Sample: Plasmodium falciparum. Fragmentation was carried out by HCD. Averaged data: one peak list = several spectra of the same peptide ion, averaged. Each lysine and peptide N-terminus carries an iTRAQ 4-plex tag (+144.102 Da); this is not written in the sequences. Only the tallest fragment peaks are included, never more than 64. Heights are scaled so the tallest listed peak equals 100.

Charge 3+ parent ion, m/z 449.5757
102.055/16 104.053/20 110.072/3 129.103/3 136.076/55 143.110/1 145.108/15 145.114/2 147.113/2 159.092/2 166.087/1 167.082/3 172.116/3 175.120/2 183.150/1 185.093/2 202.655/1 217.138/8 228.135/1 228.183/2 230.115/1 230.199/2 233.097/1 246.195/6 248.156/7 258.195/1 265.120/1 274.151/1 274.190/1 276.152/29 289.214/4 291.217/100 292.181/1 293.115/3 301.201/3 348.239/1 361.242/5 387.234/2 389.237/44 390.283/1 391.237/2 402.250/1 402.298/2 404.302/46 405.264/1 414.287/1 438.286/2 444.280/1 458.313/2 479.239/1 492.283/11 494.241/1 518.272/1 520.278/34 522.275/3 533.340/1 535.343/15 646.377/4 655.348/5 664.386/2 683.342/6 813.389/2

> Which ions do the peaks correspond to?
291.217 is y_1 +K; 404.302 is y_2 +I; 202.655 is y_2(2+); 535.343 is y_3 +M; 664.386 is y_4 +E; 276.152 is b_1 +M; 389.237 is b_2 +I; 520.278 is b_3 +M; 683.342 is b_4 +Y; 274.190 is y_1-NH3; 646.377 is y_4-H2O; 248.156 is a_1; 361.242 is a_2; 492.283 is a_3; 655.348 is a_4; 265.120 is int(YE-CO); 293.115 is int(YE); 102.055 is imm(E); 104.053 is imm(M); 136.076 is imm(Y); 145.108 is cleaved tag

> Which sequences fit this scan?
MIMYEMIK - 0.99

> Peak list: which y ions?
y1, y2, y3 and y4.

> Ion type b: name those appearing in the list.
b1, b2, b3 and b4.

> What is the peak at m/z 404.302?
That peak, m/z 404.302, is y_2: the last 2 residues (IK), charge 1+.